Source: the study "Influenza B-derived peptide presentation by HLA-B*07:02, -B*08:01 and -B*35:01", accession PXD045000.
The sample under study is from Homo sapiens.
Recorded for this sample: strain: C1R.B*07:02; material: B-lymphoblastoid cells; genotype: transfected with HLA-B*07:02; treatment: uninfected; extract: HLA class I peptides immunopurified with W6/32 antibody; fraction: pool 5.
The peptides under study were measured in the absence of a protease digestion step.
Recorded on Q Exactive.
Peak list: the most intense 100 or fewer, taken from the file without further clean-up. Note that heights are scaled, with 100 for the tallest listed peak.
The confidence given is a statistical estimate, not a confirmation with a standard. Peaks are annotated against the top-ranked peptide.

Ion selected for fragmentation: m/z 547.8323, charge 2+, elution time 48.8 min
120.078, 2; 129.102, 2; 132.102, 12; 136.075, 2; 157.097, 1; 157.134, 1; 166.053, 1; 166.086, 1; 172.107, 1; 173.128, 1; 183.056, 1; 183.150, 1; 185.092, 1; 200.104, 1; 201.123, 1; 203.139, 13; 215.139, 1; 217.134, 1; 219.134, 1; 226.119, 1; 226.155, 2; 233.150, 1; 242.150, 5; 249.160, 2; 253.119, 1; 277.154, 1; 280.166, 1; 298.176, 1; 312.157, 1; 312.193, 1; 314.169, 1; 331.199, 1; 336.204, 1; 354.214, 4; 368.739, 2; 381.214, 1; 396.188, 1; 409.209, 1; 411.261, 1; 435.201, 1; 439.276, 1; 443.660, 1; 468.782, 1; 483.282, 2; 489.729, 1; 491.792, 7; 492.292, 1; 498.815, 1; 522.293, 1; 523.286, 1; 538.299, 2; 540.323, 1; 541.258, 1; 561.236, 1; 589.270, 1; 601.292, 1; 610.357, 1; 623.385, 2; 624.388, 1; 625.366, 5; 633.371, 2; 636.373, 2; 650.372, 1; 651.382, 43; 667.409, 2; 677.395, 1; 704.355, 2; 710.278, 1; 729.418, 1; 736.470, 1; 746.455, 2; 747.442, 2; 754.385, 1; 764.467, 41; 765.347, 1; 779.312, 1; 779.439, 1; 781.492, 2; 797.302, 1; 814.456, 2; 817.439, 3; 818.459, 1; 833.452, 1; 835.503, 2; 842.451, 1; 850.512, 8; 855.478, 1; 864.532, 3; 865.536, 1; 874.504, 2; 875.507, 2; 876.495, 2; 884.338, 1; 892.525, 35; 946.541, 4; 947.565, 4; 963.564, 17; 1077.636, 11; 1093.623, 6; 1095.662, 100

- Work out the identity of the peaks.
  132.102 is y1 +L, 203.139 is y2 +A, 331.199 is y3 +Q, 226.155 is b2 +KP, 354.214 is b3 +Q, 538.299 is b5 +PS, 651.382 is b6 +I, 764.467 is b7 +L, 892.525 is b8 +Q, 963.564 is b9 +A, 314.169 is y3-17, 336.204 is b3-18, 633.371 is b6-18, 746.455 is b7-18, 747.442 is b7-17, 946.541 is b9-17, 623.385 is a6, 736.470 is a7, 864.532 is a8, 157.097 is PS-28 internal, 172.107 is QA-28 internal, 173.128 is SI-28 internal, 185.092 is PS internal, 200.104 is QA internal, 201.123 is SI internal, 226.119 is PQ internal, 242.150 is LQ internal, 280.166 is PSI-18 internal, 298.176 is PSI internal, 411.261 is PSIL internal, 523.286 is PQPSI internal, 610.357 is PSILQA internal, 636.373 is PQPSIL internal, 624.388 is a6+i, 865.536 is a8+i

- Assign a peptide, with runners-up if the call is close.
  KPQPSILQAL (very high)